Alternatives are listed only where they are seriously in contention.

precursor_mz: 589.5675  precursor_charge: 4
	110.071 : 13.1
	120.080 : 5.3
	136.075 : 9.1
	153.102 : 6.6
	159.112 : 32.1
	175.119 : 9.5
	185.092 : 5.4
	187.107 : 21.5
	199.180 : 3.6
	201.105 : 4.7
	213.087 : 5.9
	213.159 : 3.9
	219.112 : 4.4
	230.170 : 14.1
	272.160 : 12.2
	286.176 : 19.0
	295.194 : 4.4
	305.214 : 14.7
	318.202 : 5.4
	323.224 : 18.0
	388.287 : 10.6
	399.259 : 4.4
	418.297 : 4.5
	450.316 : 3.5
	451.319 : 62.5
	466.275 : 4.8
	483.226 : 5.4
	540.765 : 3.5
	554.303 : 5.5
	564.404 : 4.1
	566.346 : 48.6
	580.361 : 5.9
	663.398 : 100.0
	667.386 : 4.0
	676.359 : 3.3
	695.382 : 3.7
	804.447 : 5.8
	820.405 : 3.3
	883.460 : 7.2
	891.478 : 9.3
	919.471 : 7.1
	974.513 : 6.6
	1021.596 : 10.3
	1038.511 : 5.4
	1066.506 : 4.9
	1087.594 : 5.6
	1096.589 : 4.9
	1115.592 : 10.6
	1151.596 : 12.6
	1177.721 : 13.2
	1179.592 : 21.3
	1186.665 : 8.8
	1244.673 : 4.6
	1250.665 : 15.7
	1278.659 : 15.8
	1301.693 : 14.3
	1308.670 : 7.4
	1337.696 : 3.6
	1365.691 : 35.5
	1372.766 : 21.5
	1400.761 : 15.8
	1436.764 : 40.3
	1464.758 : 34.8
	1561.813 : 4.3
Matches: {"SVVLM(ox)SHLGRPDGVPMPDK(tmtpro)": 0.70, "SVVLMSH(ox)LGRPDGVPMPDK(tmtpro)": 0.25}
Source protein: Phosphoglycerate kinase 1 (Pgk1, P09411); Taxon: Mus musculus
Fragment ions, assuming the first: {"110.07": "imm H", "159.11": "a2", "185.09": "internal PD-CO", "187.11": "b2", "213.09": "internal PD", "213.16": "internal VL", "286.18": "b3", "305.21": "intact tag", "399.26": "b4", "451.32": "y1", "566.35": "y2", "663.40": "y3", "1096.59": "b10", "1244.67": "b12-CH4SO", "1301.69": "b13-CH4SO", "1308.67": "b12", "1337.70": "a13", "1365.69": "b13", "1400.76": "b14-CH4SO", "1436.76": "a14", "1464.76": "b14", "1561.81": "b15"}

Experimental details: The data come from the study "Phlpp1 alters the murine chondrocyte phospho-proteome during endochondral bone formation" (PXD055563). Sample origin: Mus musculus. Sample details: material: chondrocytes; extract: total protein (unenriched); fraction: 11. The protease used was trypsin. Mass spectrometer used: Orbitrap Fusion Lumos.